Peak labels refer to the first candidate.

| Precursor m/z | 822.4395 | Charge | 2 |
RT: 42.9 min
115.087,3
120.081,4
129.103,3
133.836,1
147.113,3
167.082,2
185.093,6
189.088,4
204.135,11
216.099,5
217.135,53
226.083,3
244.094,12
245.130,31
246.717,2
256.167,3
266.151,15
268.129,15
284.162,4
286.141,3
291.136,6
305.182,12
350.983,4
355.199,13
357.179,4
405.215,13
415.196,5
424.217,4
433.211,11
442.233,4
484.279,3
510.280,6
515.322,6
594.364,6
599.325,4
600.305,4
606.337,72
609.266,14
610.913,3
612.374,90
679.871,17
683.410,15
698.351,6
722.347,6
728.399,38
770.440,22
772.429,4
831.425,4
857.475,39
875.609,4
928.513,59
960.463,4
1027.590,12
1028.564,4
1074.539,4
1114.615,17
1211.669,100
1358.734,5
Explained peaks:
| m/z | ion |
|---|---|
| 147.113 | y1 +K |
| 204.135 | y2 +G |
| 305.182 | y3 +T |
| 515.322 | y5 +PL |
| 612.374 | y6 +P |
| 683.410 | y7 +A |
| 770.440 | y8 +S |
| 857.475 | y9 +S |
| 928.513 | y10 +A |
| 1027.590 | y11 +V |
| 1114.615 | y12 +S |
| 1211.669 | y13 +P |
| 606.337 | y13^2 |
| 1358.734 | y14 +F |
| 679.871 | y14^2 |
| 728.399 | y15^2 +P |
| 189.088 | b2 +TS |
| 286.141 | b3 +P |
| 433.211 | b4 +F |
| 129.103 | y1-18 |
| 594.364 | y6-18 |
| 268.129 | b3-18 |
| 415.196 | b4-18 |
| 698.351 | b7-18 |
| 405.215 | a4 |
| 167.082 | int. SP-18 |
| 185.093 | int. SP |
| 217.135 | int. PF-28 |
| 245.130 | int. PF |
| 266.151 | int. APP |
| 284.162 | int. PSV |
| 355.199 | int. PSVA |
| 442.233 | int. PSVAS |
| 599.325 | int. PFPSVA |
| 120.081 | imm F |
Putative IDs:
#1 TSPFPSVASSAPPLTGK [near certain]
Modified residues: none
Chemical formula: C74H118N18O24
Precursor error: +4.7 ppm
Backbone bonds with an ion: 14 of 16
Protein match: POZ-, AT hook-, and zinc finger-containing protein 1 (PATZ1, Q9HBE1)
Location: 248-264
Precursor neutral mass: 1642.864 Da
Order not shown by the fragments: T1-S2, P13-L14

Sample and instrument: Species: Homo sapiens. These are HCD spectra.